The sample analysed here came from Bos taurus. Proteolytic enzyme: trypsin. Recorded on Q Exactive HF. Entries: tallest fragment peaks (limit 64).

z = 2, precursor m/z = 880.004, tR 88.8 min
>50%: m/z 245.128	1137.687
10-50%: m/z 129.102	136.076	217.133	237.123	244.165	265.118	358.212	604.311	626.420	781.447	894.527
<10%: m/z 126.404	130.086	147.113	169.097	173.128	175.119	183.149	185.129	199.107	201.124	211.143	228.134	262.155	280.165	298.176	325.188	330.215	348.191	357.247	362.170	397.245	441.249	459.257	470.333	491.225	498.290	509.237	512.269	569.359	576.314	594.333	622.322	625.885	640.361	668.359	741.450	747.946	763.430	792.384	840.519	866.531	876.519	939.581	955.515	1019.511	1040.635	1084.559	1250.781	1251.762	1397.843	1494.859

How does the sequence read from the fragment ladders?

Precursor m/z 880.004, charge 2+, neutral mass 1757.993 Da.

Stepping through the y ions from the C-terminus, beginning from water plus a proton (19.018):
y1 147.113: +128.095 = K
y2 244.165: +97.052 = P
y3 357.247: +113.082 = L/I
y4 470.333: +113.086 = L/I
y(n) 626.420: +156.087 = a gap that may be R, or G + V (this step gives no order)
y(n) 741.450: +115.030 = D
y(n) 840.519: +99.069 = V
y(n) 939.581: +99.062 = V
y(n) 1040.635: +101.054 = T
y(n) 1137.687: +97.052 = P
y(n) 1250.781: +113.094 = L/I
y(n) 1397.843: +147.062 = F
From the final y ion to the full peptide (MH+): 361.16 = a stretch of undetermined residues

From a start of one proton (1.007), the b ions read from the N-terminal end:
b2 265.118: +264.111 = a gap that may be T + Y (this step gives no order)
b3 362.170: +97.052 = P
b4 509.237: +147.067 = F
b5 622.322: +113.085 = L/I

Partial sequence: [264.111]PFLPTVVD[156.087]LLPK. Leu and Ile weigh the same, so both are written L.

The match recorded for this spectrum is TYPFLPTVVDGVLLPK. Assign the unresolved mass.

- TY: calculated 264.111, observed 264.111
- GV: calculated 156.090, observed 156.087
The peptide's calculated mass is 1757.997 Da.

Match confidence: 0.99
Fragment annotation:
y1-H2O 129.10
y1-NH3 130.09
immonium Y 136.08
y1 147.11
a2 237.12
y2 244.17
b2 265.12
int. PTV-H2O 280.17
int. PTV 298.18
y3 357.25
int. PFL 358.21
b3 362.17
int. PTVV 397.25
int. FLPT 459.26
y4 470.33
b4-H2O 491.23
b4 509.24
int. PTVVD 512.27
b5-H2O 604.31
b5 622.32
y12²⁺ 625.89
y6 626.42
y7 741.45
y14²⁺ 747.95
y8 840.52
y9 939.58
y10 1040.64
y11 1137.69
y12 1250.78
y13 1397.84